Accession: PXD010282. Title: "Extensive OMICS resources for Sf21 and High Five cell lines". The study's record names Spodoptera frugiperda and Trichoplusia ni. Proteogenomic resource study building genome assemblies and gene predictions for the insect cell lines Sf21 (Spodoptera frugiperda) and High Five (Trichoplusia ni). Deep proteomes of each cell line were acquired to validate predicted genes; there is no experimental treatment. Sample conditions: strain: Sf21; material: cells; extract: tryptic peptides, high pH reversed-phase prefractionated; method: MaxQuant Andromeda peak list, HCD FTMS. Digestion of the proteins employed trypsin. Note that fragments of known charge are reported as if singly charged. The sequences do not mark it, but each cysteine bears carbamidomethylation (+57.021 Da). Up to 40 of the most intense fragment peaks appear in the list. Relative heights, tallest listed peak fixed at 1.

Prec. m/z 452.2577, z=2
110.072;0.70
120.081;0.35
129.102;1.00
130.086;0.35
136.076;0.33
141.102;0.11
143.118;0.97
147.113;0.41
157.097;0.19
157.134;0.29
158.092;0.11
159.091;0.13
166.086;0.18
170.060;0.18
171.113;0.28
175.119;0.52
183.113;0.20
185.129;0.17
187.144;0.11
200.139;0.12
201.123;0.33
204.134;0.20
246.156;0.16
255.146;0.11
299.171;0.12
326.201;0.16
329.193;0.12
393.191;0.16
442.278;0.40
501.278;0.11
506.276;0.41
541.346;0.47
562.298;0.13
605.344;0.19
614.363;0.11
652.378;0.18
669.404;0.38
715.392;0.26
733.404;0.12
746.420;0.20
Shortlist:
1) GLQVLM[Oxidation]AR: 99%
Modifications: oxidation on M6; Monoisotopic mass: 902.5008 Da; Error: +0.1 ppm; Intensity explained: 40%; Backbone bonds with an ion: 6 of 7; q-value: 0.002; Residues the ladder does not order: G1-L2
Matched peaks: [(143.12, "a2"), (175.12, "y1"), (541.35, "y5-CH4SO"), (506.28, "y4"), (442.28, "y4-CH4SO"), (669.40, "y6-CH4SO"), (171.11, "b2"), (605.34, "y5"), (393.19, "y3"), (246.16, "y2"), (329.19, "y3-CH4SO"), (299.17, "b3"), (733.40, "y6"), (158.09, "y1-NH3")]